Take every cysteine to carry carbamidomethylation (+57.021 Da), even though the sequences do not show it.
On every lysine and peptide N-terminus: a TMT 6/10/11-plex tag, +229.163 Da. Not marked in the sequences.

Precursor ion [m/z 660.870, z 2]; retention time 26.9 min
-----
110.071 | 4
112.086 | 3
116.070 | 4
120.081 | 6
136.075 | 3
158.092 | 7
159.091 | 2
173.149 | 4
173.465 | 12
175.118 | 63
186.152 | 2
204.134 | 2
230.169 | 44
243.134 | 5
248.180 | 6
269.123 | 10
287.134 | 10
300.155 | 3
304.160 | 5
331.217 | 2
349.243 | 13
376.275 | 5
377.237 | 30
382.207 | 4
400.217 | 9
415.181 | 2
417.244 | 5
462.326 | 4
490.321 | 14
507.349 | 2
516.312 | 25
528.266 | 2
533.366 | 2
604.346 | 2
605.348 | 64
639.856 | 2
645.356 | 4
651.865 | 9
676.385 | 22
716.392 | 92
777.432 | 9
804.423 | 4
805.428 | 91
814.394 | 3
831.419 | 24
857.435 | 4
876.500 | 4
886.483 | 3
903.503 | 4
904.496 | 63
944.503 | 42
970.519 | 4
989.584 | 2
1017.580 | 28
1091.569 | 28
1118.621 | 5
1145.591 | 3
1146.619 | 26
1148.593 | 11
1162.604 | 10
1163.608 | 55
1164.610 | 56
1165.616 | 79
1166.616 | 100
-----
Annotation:
* 112.086 = imm R-17
* 120.081 = imm F
* 158.092 = y1-17
* 175.118 = y1
* 230.169 = whole tag
* 243.134 = int. LE
* 287.134 = y2-17
* 300.155 = int. IDA
* 304.160 = y2
* 349.243 = a1
* 377.237 = b1
* 400.217 = y3-17
* 415.181 = int. DAEV
* 417.244 = y3
* 462.326 = a2
* 490.321 = b2
* 516.312 = y4
* 605.348 = b3
* 645.356 = y5
* 651.865 = parent-18^2+
* 676.385 = b4
* 716.392 = y6
* 777.432 = a5
* 805.428 = b5
* 814.394 = y7-17
* 831.419 = y7
* 876.500 = a6
* 886.483 = b6-18
* 904.496 = b6
* 944.503 = y8
* 989.584 = a7
* 1017.580 = b7
* 1118.621 = a8
* 1146.619 = b8
Candidate sequences:
  FIDAEVLER (secure)
Modified residues: only the fixed ones | Intensity explained: 63% | Protein: Xaa-Pro aminopeptidase (CTHT_0021370, G0S3I4)

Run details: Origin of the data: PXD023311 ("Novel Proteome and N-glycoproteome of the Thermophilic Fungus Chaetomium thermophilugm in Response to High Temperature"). Material from Thermochaetoides thermophila was analysed. Experimental condition: strain: CGMCC 3.17990; material: mycelium; medium: CCM medium; time: 3 days growth; temperature: 30, 50 and 55 °C mixed in one TMT set; fraction: 9. The sample was digested using trypsin. MS/MS on Q Exactive Plus, fragmentation by HCD.